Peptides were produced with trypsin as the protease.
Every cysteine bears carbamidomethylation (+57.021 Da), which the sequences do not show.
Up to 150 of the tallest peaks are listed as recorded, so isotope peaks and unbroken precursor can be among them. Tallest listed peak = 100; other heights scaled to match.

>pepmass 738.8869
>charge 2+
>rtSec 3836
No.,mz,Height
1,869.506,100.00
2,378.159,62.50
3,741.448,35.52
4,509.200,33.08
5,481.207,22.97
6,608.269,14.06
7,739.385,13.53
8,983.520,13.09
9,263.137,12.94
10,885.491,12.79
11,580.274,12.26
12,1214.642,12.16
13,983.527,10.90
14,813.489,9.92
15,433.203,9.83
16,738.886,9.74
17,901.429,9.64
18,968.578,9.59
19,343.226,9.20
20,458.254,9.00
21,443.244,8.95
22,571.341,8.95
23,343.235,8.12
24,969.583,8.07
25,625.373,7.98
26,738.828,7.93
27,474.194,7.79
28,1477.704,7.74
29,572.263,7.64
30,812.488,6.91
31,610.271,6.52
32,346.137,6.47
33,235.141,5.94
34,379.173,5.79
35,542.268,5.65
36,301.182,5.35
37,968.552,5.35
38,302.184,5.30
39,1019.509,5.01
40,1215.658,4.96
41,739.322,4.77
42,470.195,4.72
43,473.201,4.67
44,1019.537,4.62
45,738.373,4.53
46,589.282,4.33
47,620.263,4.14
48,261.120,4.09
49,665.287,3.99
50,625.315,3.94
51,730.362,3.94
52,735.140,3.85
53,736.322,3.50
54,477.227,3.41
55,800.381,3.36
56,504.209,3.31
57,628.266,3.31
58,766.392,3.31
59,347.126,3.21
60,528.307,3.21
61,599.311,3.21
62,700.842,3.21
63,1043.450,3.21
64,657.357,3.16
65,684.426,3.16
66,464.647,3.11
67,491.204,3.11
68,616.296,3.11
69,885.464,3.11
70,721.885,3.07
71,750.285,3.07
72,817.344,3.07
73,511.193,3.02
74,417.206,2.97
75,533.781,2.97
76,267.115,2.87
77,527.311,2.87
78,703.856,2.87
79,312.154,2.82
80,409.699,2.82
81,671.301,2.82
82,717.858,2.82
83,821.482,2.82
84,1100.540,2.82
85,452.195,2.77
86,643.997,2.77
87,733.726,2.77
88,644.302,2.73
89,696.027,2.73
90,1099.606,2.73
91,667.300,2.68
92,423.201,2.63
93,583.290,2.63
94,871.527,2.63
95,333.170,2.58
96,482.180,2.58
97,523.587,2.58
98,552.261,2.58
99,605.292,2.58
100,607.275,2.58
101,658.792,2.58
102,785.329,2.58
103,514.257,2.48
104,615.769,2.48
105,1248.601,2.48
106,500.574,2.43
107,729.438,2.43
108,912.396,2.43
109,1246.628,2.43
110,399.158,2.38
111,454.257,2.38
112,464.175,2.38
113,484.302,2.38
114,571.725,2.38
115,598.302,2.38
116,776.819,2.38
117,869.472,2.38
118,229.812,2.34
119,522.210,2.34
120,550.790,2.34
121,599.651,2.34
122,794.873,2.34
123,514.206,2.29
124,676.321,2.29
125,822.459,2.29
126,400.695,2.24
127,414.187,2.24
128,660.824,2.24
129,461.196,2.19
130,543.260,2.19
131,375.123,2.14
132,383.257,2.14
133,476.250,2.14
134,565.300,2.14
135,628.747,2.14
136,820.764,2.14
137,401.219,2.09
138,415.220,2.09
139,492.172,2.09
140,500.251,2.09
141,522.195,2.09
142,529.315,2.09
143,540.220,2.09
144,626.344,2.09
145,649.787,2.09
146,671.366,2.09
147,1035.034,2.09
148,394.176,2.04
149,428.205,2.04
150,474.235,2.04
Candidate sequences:
  YVDMVGAGILDPVK: 0.99
Calculated monoisotopic mass: 1475.7694 Da
Precursor error: -6.9 ppm
Precursor neutral mass: 1475.759 Da
Stretches of unproven order: P12-K14
Peak annotations:
* 869.506 = y9
* 378.159 = b3
* 741.448 = y7
* 509.200 = b4
* 481.207 = a4
* 608.269 = b5
* 739.385 = precursor 2+ isotope
* 263.137 = b2
* 580.274 = a5
* 1214.642 = y12
* 738.886 = precursor 2+
* 968.578 = y10
* 458.254 = y4
* 571.341 = y5
* 343.235 = y3
* 969.583 = y10 isotope
* 812.488 = y8
* 235.141 = a2
* 1019.537 = b10
* 665.287 = b6
* 730.362 = precursor-NH3 2+
* 736.322 = b7
* 599.311 = y12-NH3 2+
* 657.357 = y13 2+
* 684.426 = y6
* 491.204 = b4-H2O
* 312.154 = int. DPV
* 1099.606 = y11